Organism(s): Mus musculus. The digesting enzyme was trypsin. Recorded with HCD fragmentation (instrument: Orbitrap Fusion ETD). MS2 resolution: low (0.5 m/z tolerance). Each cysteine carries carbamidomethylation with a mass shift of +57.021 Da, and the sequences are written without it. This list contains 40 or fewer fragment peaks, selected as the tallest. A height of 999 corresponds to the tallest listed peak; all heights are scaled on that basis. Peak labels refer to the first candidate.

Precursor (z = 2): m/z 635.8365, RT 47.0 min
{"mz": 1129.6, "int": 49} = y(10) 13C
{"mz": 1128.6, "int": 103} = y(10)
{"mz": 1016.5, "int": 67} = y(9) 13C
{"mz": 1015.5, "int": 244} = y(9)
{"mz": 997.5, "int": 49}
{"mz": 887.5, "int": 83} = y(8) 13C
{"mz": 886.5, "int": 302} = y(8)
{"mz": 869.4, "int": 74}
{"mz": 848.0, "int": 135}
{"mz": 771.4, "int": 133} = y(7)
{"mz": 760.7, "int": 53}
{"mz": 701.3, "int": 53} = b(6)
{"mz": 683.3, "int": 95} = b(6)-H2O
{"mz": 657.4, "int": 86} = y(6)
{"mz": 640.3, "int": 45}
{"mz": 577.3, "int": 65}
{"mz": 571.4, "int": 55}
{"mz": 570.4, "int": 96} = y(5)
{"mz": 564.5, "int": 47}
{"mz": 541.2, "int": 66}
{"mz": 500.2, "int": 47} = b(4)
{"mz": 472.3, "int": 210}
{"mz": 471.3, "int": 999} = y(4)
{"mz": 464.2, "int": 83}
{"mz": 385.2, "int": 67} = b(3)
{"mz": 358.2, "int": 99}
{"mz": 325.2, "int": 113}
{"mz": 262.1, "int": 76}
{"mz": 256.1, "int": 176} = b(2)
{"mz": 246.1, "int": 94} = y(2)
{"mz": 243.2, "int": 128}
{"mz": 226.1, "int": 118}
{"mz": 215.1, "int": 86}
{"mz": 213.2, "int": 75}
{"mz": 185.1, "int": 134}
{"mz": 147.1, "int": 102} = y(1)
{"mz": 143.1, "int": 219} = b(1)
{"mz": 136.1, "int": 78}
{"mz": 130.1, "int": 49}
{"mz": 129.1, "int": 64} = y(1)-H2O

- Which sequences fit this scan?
  * [+43.0058]-VLEDNSVPQVK (strong)

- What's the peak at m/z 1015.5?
  Ion: y(9). m/z: 1015.5. Corresponds to the last 9 residues (EDNSVPQVK), charge 1+.

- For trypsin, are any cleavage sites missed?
  No missed cleavages.

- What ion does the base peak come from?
  The m/z 471.3 peak is y(4), meaning the last 4 residues (PQVK), charge 1+.

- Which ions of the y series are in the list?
  y1, y2, y4, y5, y6, y7, y8, y9 and y10.